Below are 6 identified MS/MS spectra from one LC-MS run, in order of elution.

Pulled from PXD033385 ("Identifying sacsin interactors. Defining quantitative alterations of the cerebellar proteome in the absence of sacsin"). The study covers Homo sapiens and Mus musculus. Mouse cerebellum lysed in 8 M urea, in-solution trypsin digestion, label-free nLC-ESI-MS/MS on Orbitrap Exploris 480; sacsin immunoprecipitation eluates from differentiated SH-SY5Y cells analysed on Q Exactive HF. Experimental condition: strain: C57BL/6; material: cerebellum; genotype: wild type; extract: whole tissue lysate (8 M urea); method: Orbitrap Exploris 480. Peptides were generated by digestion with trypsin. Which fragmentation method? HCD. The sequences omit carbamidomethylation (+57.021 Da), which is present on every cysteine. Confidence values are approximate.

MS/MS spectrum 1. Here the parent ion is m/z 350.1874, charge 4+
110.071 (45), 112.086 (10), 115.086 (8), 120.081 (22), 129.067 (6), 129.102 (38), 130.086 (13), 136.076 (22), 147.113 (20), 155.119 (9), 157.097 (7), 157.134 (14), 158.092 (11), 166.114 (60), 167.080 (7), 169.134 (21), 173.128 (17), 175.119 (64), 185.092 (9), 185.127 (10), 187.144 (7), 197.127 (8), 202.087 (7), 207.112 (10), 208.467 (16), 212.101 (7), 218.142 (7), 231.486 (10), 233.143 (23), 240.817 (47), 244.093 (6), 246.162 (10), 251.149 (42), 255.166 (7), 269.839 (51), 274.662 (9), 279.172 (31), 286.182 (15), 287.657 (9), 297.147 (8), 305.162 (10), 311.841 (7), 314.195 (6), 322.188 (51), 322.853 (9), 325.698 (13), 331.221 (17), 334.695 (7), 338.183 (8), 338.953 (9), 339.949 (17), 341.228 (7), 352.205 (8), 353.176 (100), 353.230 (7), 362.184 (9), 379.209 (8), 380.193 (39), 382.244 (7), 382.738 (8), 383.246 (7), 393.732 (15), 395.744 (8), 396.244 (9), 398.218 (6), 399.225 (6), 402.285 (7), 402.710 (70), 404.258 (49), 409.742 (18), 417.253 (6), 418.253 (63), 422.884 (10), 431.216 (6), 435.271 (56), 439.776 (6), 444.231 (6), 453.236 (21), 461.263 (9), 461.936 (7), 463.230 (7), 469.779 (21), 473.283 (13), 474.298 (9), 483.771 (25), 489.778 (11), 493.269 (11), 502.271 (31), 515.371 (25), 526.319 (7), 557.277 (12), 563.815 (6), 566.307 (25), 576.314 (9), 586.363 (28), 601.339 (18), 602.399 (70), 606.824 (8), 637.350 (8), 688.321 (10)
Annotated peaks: y_1 (175.119), y_2 (331.221), y_2^2+ (166.114), y_4^2+ (287.657), y_5^2+ (353.176), y_6^2+ (402.710), y_7^2+ (453.236), b_2 (251.149), b_3 (380.193), y_1-NH3 (158.092), y_2-NH3 (314.195), y_4-NH3 (557.277), y_5-NH3 (688.321), y_7-H2O^2+ (444.231), b_2-H2O (233.143), b_3-H2O (362.184), b_5-H2O (576.314), imm. H (110.071), imm. R-NH3 (112.086)
Likeliest peptide: LHELTVMQDRR
Conf.: near certain, 99%
Next best: none in contention
PTMs: none
Elemental formula: C58H100N20O18S
Theoretical neutral mass: 1396.7245 Da
Precursor error: -2.9 ppm

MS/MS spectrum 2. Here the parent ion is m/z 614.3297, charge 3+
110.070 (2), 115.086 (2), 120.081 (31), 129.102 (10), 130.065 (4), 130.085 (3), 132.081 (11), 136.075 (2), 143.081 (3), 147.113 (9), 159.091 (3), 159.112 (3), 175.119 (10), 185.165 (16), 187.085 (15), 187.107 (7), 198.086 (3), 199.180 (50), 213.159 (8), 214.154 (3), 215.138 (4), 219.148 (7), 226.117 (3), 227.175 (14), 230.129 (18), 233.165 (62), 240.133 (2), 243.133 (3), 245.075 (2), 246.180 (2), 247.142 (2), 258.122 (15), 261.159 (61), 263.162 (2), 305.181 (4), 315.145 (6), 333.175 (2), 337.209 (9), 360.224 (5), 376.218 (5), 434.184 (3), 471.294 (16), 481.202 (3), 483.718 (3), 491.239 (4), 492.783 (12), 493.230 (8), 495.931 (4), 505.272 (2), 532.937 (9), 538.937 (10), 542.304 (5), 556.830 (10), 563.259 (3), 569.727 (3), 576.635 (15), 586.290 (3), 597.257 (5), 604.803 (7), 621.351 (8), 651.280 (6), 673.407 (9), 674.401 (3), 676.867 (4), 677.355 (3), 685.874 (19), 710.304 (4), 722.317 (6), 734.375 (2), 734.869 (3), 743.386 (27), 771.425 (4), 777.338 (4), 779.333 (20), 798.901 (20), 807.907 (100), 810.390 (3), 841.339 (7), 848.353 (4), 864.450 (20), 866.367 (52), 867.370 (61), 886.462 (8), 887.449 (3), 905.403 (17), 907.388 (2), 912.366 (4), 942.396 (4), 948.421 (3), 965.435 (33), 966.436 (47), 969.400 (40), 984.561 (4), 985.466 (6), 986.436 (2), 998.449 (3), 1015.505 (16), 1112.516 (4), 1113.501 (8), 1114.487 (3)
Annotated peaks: y_1 (175.119), y_6 (673.407), y_6^2+ (337.209), y_9 (984.561), y_9^2+ (492.783), y_10^2+ (556.830), y_11^2+ (621.351), y_12^2+ (685.874), y_13^2+ (743.386), y_14^2+ (807.907), y_14^3+ (538.937), y_15^2+ (864.450), y_15^3+ (576.635), b_2 (227.175), y_12-H2O^2+ (676.867), y_12-NH3^2+ (677.355), y_13-H2O^2+ (734.375), y_13-NH3^2+ (734.869), y_14-H2O^2+ (798.901), a_2 (199.180)
Likeliest peptide: IIEDEEKPVDLTAGRR
Conf.: near certain, 99%
Next best: none in contention
PTMs: none
Elemental formula: C78H133N23O28
Theoretical neutral mass: 1839.9690 Da
Precursor error: -1.0 ppm
Source protein: Protein piccolo (Pclo, Q9QYX7)
Apparently also in the isolation window: LFVSGACDASAK, charge 2, m/z 613.30; its peaks: y_1 (147.113), b_2 (261.159), y_3 (305.181), y_4 (376.218), y_6 (651.280), y_7 (722.317), y_8 (779.333), y_9 (866.367), y_10 (965.435)

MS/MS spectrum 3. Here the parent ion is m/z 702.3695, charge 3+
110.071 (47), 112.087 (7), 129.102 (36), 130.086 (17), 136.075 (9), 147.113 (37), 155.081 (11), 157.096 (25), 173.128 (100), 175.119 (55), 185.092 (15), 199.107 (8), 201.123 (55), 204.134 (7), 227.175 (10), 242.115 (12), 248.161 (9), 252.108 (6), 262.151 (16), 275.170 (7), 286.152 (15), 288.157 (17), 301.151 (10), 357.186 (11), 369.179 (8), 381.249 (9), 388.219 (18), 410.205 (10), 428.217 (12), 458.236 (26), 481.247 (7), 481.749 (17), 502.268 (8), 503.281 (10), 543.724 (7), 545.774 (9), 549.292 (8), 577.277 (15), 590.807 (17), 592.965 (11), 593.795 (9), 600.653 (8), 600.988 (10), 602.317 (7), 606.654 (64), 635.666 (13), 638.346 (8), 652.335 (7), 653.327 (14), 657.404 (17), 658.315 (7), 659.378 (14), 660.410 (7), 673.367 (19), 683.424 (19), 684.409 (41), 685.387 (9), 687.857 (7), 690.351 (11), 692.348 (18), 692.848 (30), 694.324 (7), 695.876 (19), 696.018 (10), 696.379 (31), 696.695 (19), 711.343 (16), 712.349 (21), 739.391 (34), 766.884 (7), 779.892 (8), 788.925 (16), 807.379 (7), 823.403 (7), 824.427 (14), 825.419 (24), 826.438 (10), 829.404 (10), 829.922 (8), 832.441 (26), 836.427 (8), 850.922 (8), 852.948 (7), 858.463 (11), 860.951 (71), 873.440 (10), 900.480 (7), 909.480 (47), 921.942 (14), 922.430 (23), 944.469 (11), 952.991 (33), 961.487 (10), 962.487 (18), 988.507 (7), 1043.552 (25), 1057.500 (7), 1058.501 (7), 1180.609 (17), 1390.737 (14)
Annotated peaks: y_1 (147.113), y_4 (503.281), y_8 (858.463), y_10 (1043.552), y_11 (1180.609), y_11^2+ (590.807), y_13 (1390.737), y_13^2+ (695.876), y_14^2+ (739.391), y_15^2+ (788.925), y_16^2+ (832.441), y_17^2+ (860.951), y_18^2+ (909.480), y_18^3+ (606.654), y_19^2+ (952.991), y_19^3+ (635.666), b_2 (201.123), b_3 (288.157), y_1-H2O (129.102), y_1-NH3 (130.086), y_12-H2O^2+ (638.346), y_18-H2O^2+ (900.480), a_2 (173.128), p-NH3^3+ (696.695), internal PG (155.081), internal SP-CO (157.096), internal SP (185.092), internal SPG (242.115), internal QAVE (428.217), imm. H (110.071), y_13^2+ isotope (696.379)
Likeliest peptide: TVSPGSVSPIHGQGQAVENLK
Conf.: near certain, 99%
Next best: none in contention
PTMs: none
Elemental formula: C90H149N27O31
Theoretical neutral mass: 2104.0913 Da
Precursor error: -2.2 ppm

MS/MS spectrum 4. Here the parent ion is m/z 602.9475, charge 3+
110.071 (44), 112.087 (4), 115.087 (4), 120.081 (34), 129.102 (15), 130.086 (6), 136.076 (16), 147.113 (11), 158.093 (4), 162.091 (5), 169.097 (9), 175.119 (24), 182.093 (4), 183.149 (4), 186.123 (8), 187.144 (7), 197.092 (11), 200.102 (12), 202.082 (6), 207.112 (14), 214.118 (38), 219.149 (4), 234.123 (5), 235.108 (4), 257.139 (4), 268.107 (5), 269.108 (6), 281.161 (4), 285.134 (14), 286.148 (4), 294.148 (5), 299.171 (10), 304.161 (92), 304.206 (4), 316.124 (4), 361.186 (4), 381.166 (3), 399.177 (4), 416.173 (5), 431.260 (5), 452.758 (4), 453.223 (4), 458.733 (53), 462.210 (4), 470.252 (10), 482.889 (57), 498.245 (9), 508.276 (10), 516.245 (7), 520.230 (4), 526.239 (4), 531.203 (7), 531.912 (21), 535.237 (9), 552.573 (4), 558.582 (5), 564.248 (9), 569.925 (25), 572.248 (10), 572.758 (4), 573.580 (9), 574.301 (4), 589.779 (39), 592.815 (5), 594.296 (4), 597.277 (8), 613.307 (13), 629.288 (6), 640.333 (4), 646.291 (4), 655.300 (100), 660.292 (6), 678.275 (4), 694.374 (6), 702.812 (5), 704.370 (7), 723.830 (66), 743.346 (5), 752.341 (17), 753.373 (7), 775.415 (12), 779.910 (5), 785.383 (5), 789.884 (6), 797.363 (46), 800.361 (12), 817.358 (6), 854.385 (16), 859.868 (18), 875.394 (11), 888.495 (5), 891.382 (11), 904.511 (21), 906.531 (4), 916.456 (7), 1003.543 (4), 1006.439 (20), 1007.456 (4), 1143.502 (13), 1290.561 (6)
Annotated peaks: y_1 (175.119), y_2 (304.161), y_8 (916.456), y_8^2+ (458.733), y_9^2+ (516.245), y_10^2+ (589.779), y_11^2+ (655.300), y_12^2+ (723.830), y_12^3+ (482.889), y_13^2+ (797.363), y_13^3+ (531.912), y_14^2+ (854.385), y_14^3+ (569.925), b_2 (214.118), b_3 (361.186), b_4 (498.245), b_5 (629.288), b_7 (891.382), b_13^2+ (752.341), y_1-NH3 (158.093), y_2-H2O (286.148), y_6-NH3 (743.346), y_7-NH3 (800.361), y_11-H2O^2+ (646.291), b_2-NH3 (197.092), a_2 (186.123), a_4 (470.252), p-NH3^3+ (597.277), internal FH-CO (257.139), internal HM (269.108), internal FH (285.134), internal NFH (399.177), internal FHM (416.173), internal HMFD (531.203), imm. H (110.071), imm. R-NH3 (112.087), imm. F (120.081)
Likeliest peptide: VNFHMFDVGGQRDER
Conf.: near certain, 99%
Next best: none in contention
PTMs: none
Elemental formula: C77H115N25O24S
Theoretical neutral mass: 1805.8268 Da
Precursor error: -3.4 ppm
Apparently also in the isolation window: QAVPISVPTYK, charge 2, m/z 601.84; its peaks: y_1 (147.113), b_2 (200.102), b_3 (299.171), y_4 (508.276), y_6 (694.374), y_8 (904.511)

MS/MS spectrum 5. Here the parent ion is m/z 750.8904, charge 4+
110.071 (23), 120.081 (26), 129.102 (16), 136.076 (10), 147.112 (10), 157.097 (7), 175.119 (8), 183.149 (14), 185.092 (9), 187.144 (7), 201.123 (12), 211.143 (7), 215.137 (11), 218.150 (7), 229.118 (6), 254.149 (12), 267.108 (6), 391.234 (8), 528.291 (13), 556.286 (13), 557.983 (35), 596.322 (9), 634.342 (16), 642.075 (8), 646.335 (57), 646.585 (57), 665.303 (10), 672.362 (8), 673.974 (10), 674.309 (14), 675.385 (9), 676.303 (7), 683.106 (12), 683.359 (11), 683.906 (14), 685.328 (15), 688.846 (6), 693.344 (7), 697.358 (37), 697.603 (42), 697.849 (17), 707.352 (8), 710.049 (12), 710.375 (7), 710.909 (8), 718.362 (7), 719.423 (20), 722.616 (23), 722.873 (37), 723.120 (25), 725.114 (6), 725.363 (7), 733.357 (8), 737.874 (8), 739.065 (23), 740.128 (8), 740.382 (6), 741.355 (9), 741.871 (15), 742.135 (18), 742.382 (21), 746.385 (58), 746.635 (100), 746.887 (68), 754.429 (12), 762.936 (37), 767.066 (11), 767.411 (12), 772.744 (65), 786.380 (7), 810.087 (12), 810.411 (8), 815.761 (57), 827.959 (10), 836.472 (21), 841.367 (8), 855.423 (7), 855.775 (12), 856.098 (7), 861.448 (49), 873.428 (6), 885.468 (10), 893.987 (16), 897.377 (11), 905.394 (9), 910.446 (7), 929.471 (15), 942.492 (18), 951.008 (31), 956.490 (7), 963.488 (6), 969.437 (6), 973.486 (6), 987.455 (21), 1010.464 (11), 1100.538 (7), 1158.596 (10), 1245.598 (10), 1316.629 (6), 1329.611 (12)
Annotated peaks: y_1 (175.119), y_13^2+ (683.906), y_14^2+ (719.423), y_15^2+ (762.936), y_16^2+ (836.472), y_16^3+ (557.983), y_17^2+ (893.987), y_17^3+ (596.322), y_18^2+ (951.008), y_18^3+ (634.342), y_20^3+ (710.049), y_21^3+ (739.065), y_22^2+ (1158.596), y_22^3+ (772.744), y_23^3+ (815.761), y_24^3+ (861.448), y_26^3+ (929.471), y_26^4+ (697.358), y_27^4+ (722.616), b_2 (215.137), b_5 (556.286), b_6 (685.328), b_7 (786.380), b_9 (987.455), b_10 (1100.538), b_12 (1329.611), b_12^2+ (665.303), b_26^3+ (910.446), y_13-NH3^2+ (675.385), y_14-NH3^2+ (710.909), y_15-NH3^2+ (754.429), y_16-NH3^2+ (827.959), y_17-NH3^2+ (885.468), y_18-NH3^2+ (942.492), b_3-H2O (254.149), b_9-H2O (969.437), a_2 (187.144), a_5 (528.291), p-H2O^4+ (746.385), p-NH3^4+ (746.635), internal GV-CO (129.102), internal GV (157.097), internal IP-CO (183.149), internal SI (201.123), internal IP (211.143), internal HE (267.108), imm. H (110.071), imm. F (120.081), y_26^4+ isotope (697.603), y_26^4+ 2nd isotope (697.849), y_27^4+ isotope (722.873), y_27^4+ 2nd isotope (723.120), p-NH3^4+ isotope (746.887)
Likeliest peptide: LTGFHETSNINDFSAGVANRGASIRIPR
Conf.: near certain, 99%
Next best: none in contention
PTMs: none
Elemental formula: C129H206N42O41
Theoretical neutral mass: 2999.5326 Da
Precursor error: -0.0 ppm
Source protein: Glutamine synthetase (Glul, P15105)

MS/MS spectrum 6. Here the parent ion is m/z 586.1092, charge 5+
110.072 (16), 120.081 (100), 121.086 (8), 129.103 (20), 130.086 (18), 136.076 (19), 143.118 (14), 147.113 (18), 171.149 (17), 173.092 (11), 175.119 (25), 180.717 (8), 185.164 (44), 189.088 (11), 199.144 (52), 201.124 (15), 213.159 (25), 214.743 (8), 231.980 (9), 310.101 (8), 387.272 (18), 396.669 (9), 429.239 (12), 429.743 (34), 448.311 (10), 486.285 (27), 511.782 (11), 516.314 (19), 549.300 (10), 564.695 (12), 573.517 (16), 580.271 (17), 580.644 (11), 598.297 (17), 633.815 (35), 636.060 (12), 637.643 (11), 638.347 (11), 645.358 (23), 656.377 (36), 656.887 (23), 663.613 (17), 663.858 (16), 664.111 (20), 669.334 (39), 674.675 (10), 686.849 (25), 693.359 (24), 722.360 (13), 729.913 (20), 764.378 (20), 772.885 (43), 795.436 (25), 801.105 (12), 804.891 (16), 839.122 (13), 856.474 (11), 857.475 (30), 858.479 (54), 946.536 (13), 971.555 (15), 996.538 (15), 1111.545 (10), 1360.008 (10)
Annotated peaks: y_1 (175.119), y_3 (387.272), y_4 (516.314), y_5 (645.358), y_10^2+ (656.377), y_11^2+ (729.913), y_12^2+ (795.436), y_20^3+ (801.105), b_10^2+ (598.297), b_11^2+ (633.815), b_12^2+ (669.334), b_17^3+ (674.675), imm. H (110.072), imm. F (120.081), imm. F isotope (121.086)
Likeliest peptide: M[Oxidation]QHLIAREAEAAMFHRLLFEELVR
Conf.: very likely, 90%
Next best: none in contention
PTMs: oxidation on M1
Elemental formula: C130H208N38O35S2
Theoretical neutral mass: 2925.5106 Da
Precursor error: -0.3 ppm
Source protein: Isoform M1 of Pyruvate kinase PKM (Pkm, P52480-2)